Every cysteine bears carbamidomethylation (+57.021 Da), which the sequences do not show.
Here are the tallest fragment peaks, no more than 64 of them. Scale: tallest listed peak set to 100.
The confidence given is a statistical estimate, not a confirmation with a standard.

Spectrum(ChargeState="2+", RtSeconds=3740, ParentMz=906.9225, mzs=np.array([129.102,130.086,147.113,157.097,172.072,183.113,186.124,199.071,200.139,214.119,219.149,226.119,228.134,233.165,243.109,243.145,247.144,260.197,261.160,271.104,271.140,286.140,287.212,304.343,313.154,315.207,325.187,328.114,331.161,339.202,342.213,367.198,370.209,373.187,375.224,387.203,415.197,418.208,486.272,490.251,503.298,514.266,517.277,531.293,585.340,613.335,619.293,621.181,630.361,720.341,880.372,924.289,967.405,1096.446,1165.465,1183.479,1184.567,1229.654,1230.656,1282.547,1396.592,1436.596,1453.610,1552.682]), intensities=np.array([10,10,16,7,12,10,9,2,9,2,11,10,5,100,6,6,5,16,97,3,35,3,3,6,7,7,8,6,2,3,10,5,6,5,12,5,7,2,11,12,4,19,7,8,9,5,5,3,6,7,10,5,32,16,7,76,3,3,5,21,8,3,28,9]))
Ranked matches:
- LFVGNVSESCTEDDLK - 0.99
Molecular formula: C76H121N19O30S | Calculated mass: 1811.8247 Da | Intensity explained: 80% | Cleavages seen: 14 of 15 | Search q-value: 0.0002 | Measured neutral mass: 1811.830 Da
Peak annotations: 129.102 y1-18, 130.086 y1-17, 147.113 y1, 157.097 int(VG), 172.072 int(GN), 186.124 int(NV-28), 214.119 int(NV), 219.149 int(FV-28), 233.165 a2, 247.144 int(FV), 260.197 y2, 261.160 b2, 271.140 int(VGN), 342.213 b3-18, 370.209 int(VGNV), 375.224 y3, 418.208 int(FVGN), 490.251 y4, 503.298 a5, 514.266 b5-17, 531.293 b5, 613.335 b6-17, 619.293 y5, 630.361 b6, 720.341 y6, 880.372 y7, 967.405 y8, 1096.446 y9, 1165.465 y10-18, 1183.479 y10, 1282.547 y11, 1396.592 y12, 1436.596 y13-17, 1453.610 y13, 1552.682 y14

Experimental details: Proteolytic enzyme: trypsin. Instrument | Q Exactive.